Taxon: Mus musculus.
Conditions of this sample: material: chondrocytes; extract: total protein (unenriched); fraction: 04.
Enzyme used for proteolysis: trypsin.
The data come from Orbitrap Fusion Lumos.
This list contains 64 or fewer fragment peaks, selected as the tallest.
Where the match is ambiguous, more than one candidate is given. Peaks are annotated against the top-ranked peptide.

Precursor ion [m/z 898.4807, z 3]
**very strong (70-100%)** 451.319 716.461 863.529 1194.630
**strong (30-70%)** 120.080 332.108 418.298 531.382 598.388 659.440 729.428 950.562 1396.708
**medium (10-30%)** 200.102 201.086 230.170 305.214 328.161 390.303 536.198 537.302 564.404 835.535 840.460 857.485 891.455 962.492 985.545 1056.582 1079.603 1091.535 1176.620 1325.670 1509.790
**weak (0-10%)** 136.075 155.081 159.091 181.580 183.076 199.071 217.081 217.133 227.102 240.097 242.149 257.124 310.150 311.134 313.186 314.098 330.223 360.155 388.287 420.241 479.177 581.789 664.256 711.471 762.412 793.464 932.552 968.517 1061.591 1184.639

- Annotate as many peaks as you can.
  120.080: imm. F, 199.071: internal SE-H2O, 200.102: internal QA, 217.081: internal SE, 242.149: internal LQ, 257.124: internal QQ, 305.214: intact tag, 313.186: internal AIQ, 314.098: internal SED-H2O, 328.161: internal QAQ, 332.108: internal SED, 390.303: a1+, 418.298: b1+, 451.319: y1+, 479.177: internal FSED, 531.382: b2+, 598.388: y2+, 659.440: b3+, 716.461: b4+, 729.428: y3+, 835.535: a5+, 840.460: y4-NH3+, 857.485: y4+, 863.529: b5+, 932.552: b6-H2O+, 950.562: b6+, 968.517: y5-NH3+, 985.545: y5+, 1056.582: y6+, 1061.591: b7-H2O+, 1079.603: b7+, 1176.620: b8-H2O+, 1184.639: y7+, 1194.630: b8+, 1325.670: b9+, 1396.708: b10+, 1509.790: b11+

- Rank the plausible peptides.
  {"(+304.21)-LLQGFSEDMAIQAQQMFK(+304.21)": "99%"}